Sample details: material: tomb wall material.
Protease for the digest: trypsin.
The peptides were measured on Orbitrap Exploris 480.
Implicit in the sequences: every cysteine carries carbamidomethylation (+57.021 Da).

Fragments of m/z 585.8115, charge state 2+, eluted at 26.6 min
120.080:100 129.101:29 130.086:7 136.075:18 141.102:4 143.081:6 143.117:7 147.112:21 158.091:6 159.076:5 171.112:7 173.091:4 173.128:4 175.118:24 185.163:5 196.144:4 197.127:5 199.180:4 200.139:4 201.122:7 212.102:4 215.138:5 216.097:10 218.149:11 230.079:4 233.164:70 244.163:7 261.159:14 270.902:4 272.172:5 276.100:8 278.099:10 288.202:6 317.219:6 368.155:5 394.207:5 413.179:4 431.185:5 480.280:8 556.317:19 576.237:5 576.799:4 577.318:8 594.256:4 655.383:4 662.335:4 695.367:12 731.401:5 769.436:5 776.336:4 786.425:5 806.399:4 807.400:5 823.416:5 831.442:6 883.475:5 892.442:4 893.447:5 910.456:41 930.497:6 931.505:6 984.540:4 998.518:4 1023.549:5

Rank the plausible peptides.
FLSQNTYVAK
Chance of being right: 0.99
Other candidates: nothing close

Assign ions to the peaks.
y1 at 147.11, y2 at 218.15, y3 at 317.22, y4 at 480.28, y6 at 695.37, y7 at 823.42, y8 at 910.46, y9 at 1023.55, b2 at 261.16, y1-H2O at 129.10, y1-NH3 at 130.09, y2-H2O at 200.14, y2-NH3 at 201.12, y7-NH3 at 806.40, y8-H2O at 892.44, y8-NH3 at 893.45, a2 at 233.16, precursor-H2O++ at 576.80, int(VA-CO) at 143.12, int(VA) at 171.11, int(SQ) at 216.10, int(SQNT) at 431.19, imm. F at 120.08, imm. Y at 136.08

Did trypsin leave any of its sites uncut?
The peptide contains none.

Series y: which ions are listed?
y1, y2, y3, y4, y6, y7, y8 and y9.